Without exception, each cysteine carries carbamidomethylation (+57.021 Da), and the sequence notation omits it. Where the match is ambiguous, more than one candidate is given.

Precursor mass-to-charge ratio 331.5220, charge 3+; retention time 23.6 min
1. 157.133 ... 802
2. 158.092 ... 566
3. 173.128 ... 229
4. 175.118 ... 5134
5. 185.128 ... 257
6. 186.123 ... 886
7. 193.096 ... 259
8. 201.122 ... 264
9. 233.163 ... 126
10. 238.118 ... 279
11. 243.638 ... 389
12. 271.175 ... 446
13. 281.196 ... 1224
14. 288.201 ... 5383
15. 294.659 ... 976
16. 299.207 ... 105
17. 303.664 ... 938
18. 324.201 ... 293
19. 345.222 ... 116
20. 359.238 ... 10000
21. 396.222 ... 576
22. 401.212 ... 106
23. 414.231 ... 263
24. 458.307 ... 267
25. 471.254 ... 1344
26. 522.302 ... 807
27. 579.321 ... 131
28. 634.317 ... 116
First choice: GKLDGYALR
Reliability: 99%
Alternatives: n/a
Modifications: none
Molecular formula: C44H73N13O13
Intensity explained: 87%
Cleavages seen: 7 of 8
Observed mass: 991.544 Da
Peak assignments: 157.133 -> internal AL-28, 158.092 -> y1-17, 175.118 -> y1, 185.128 -> internal AL, 186.123 -> b2, 271.175 -> y2-17, 281.196 -> b3-18, 288.201 -> y2, 299.207 -> b3, 359.238 -> y3, 396.222 -> b4-18, 401.212 -> b8-17^2, 414.231 -> b4, 471.254 -> b5, 522.302 -> y4, 579.321 -> y5, 634.317 -> b6

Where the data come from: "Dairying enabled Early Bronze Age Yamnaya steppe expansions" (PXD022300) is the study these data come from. Sample conditions: organism: Homo sapiens; material: dental calculus (ancient). The digest was prepared with trypsin. Acquisition instrument: Q Exactive HF.